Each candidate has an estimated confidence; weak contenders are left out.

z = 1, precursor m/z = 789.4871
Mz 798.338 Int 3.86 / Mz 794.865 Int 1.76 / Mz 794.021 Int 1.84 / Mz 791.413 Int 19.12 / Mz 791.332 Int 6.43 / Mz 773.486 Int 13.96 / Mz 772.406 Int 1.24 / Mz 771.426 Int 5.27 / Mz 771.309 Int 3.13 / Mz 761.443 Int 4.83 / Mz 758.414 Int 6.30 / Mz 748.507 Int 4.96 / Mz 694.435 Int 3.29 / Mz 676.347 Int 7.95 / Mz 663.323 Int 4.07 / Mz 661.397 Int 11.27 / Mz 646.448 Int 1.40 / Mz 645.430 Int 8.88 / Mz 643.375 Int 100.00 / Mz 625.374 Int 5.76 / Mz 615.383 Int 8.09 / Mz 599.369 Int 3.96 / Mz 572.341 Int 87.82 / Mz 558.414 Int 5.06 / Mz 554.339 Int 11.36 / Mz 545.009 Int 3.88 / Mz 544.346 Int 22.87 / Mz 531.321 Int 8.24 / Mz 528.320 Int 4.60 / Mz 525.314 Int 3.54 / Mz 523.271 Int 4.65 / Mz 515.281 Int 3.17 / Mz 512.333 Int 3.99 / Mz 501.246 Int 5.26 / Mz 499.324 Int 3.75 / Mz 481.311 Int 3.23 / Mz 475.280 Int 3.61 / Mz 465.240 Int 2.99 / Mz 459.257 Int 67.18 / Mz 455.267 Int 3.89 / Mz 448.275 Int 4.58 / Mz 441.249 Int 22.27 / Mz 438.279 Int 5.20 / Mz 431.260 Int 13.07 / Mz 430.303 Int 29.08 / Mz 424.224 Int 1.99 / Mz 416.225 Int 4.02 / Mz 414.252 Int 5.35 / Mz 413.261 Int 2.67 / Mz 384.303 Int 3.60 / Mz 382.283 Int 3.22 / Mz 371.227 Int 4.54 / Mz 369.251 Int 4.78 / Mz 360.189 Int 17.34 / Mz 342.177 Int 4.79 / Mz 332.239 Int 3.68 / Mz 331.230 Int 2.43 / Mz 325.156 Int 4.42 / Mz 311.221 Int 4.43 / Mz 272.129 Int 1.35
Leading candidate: GSSKVLAK - almost certain
Chemical formula: C34H64N10O11
Precursor error: +5.3 ppm
Bonds covered: 5 of 7
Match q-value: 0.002
Protein match: 1-acyl-sn-glycerol-3-phosphate acyltransferase gamma (AGPAT3, Q9NRZ7)
Residues: 116-123
Precursor neutral mass: 788.480 Da
Order not fixed by the main ion series: G1-S2, S3-K4
Ions assigned:
Mz 798.338 Int 3.86 = ? / Mz 794.865 Int 1.76 = ? / Mz 794.021 Int 1.84 = ? / Mz 791.413 Int 19.12 = ? / Mz 791.332 Int 6.43 = ? / Mz 773.486 Int 13.96 = ? / Mz 772.406 Int 1.24 = ? / Mz 771.426 Int 5.27 = ? / Mz 771.309 Int 3.13 = ? / Mz 761.443 Int 4.83 = ? / Mz 758.414 Int 6.30 = ? / Mz 748.507 Int 4.96 = ? / Mz 694.435 Int 3.29 = ? / Mz 676.347 Int 7.95 = ? / Mz 663.323 Int 4.07 = ? / Mz 661.397 Int 11.27 = ? / Mz 646.448 Int 1.40 = ? / Mz 645.430 Int 8.88 = y6 / Mz 643.375 Int 100.00 = b7 / Mz 625.374 Int 5.76 = b7-H2O / Mz 615.383 Int 8.09 = a7 / Mz 599.369 Int 3.96 = ? / Mz 572.341 Int 87.82 = b6 / Mz 558.414 Int 5.06 = ? / Mz 554.339 Int 11.36 = ? / Mz 545.009 Int 3.88 = ? / Mz 544.346 Int 22.87 = a6 / Mz 531.321 Int 8.24 = ? / Mz 528.320 Int 4.60 = ? / Mz 525.314 Int 3.54 = ? / Mz 523.271 Int 4.65 = ? / Mz 515.281 Int 3.17 = ? / Mz 512.333 Int 3.99 = ? / Mz 501.246 Int 5.26 = ? / Mz 499.324 Int 3.75 = ? / Mz 481.311 Int 3.23 = ? / Mz 475.280 Int 3.61 = ? / Mz 465.240 Int 2.99 = ? / Mz 459.257 Int 67.18 = b5 / Mz 455.267 Int 3.89 = ? / Mz 448.275 Int 4.58 = ? / Mz 441.249 Int 22.27 = b5-H2O / Mz 438.279 Int 5.20 = ? / Mz 431.260 Int 13.07 = a5 / Mz 430.303 Int 29.08 = y4 / Mz 424.224 Int 1.99 = ? / Mz 416.225 Int 4.02 = ? / Mz 414.252 Int 5.35 = ? / Mz 413.261 Int 2.67 = ? / Mz 384.303 Int 3.60 = ? / Mz 382.283 Int 3.22 = ? / Mz 371.227 Int 4.54 = ? / Mz 369.251 Int 4.78 = ? / Mz 360.189 Int 17.34 = b4 / Mz 342.177 Int 4.79 = b4-H2O / Mz 332.239 Int 3.68 = ? / Mz 331.230 Int 2.43 = ? / Mz 325.156 Int 4.42 = ? / Mz 311.221 Int 4.43 = ? / Mz 272.129 Int 1.35 = ?

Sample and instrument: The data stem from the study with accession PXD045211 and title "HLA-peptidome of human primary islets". The biological source of the sample is Homo sapiens. Experimental condition: material: pancreatic islets; clinical group: non-diabetic donor; treatment: none (untreated); extract: HLA class I-bound peptides (W6/32 immunoprecipitation). Digestion: none; peptides measured without protease treatment. Acquisition instrument: timsTOF SCP.